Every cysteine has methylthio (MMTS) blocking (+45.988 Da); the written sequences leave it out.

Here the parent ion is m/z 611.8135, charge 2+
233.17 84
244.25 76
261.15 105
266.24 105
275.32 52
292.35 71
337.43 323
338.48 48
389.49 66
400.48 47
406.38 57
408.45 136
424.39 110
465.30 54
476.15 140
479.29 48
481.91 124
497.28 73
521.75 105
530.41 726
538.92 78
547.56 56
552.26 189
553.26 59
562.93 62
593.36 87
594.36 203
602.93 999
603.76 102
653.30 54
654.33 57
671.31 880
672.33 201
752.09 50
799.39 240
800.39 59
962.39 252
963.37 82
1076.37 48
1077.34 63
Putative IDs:
- YPYKPQGGANK (high, 99%)
Elemental formula: C56H83N15O16; Calculated monoisotopic mass: 1221.6142 Da; Backbone bonds with an ion: 4 of 10; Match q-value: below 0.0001; Observed mass: 1221.612 Da
Ion assignments:
233.17	a2
261.15	y2 or b2
481.91	y9(2+) or b9(2+)
530.41	y10(2+)
552.26	b4
553.26	b4 iso1
602.93	precursor-18(2+)
653.30	y7-18
654.33	y7-17
671.31	y7
672.33	y7 iso1
799.39	y8
800.39	y8 iso1
962.39	y9 or b9
1076.37	b10

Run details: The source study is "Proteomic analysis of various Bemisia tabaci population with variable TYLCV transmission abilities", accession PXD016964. The sample material stems from Bemisia tabaci. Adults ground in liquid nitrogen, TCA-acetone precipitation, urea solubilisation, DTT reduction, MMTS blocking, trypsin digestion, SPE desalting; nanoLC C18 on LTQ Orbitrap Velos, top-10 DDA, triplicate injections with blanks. Sample conditions: material: whole adult insects; medium: cotton seedlings. Protease: trypsin. The instrument in this experiment was LTQ Orbitrap Velos. Fragment tolerance: 0.5 m/z.